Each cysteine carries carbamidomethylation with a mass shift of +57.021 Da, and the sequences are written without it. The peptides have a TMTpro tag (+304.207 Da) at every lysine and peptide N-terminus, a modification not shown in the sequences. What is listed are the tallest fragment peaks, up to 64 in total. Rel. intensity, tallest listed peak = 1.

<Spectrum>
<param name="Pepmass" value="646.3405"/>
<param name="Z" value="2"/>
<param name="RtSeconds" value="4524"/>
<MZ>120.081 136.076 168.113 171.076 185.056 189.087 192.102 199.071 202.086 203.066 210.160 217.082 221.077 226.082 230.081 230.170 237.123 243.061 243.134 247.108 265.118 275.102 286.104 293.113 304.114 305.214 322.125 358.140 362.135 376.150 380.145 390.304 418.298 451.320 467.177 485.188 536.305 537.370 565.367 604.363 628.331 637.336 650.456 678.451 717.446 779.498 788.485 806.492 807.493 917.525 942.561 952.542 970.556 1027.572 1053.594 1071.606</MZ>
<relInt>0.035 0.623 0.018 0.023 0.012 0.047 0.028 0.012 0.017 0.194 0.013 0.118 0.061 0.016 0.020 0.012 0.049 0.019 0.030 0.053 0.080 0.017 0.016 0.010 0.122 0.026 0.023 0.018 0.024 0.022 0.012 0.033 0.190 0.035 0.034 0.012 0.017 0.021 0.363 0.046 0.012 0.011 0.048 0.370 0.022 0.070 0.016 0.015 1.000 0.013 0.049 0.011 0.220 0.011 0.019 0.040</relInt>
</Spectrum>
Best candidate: LFLEYTDS
Probability: 0.99
Close rivals: -
Modifications: only the fixed ones
Mass error: -0.3 ppm
Intensity explained: 91%
Source protein: Glutathione S-transferase Mu 7 (Gstm7, Q80W21)
Location: 19-26
Species: Mus musculus
Annotated peaks: 807.493 b4, 136.076 immonium Y, 678.451 b3, 565.367 b2, 970.556 b5, 203.066 y2-H2O, 418.298 b1, 304.114 y3-H2O, 217.082 int. TD, 265.118 int. YT, 779.498 a4, 221.077 y2, 247.108 int. YT-H2O, 942.561 a5, 237.123 int. YT-CO, 650.456 a3, 189.087 int. TD-CO, 1071.606 b6, 120.081 immonium F, 467.177 y4-H2O, 390.304 a1, 243.134 int. LE, 305.214 tag ion, 362.135 int. YTD-H2O, 322.125 y3, 537.370 a2, 1053.594 b6-H2O, 275.102 int. EY-H2O, 199.071 int. TD-H2O, 485.188 y4, 380.145 int. YTD, 637.336 prec-H2O++, 952.542 b5-H2O, 293.113 int. EY

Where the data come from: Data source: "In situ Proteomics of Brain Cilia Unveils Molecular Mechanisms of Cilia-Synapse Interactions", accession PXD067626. Source organism: Mus musculus. Sample conditions: extract: streptavidin-enriched biotinylated proteins; fraction: fraction 4. Proteins were digested with trypsin. Fragmentation mode: HCD.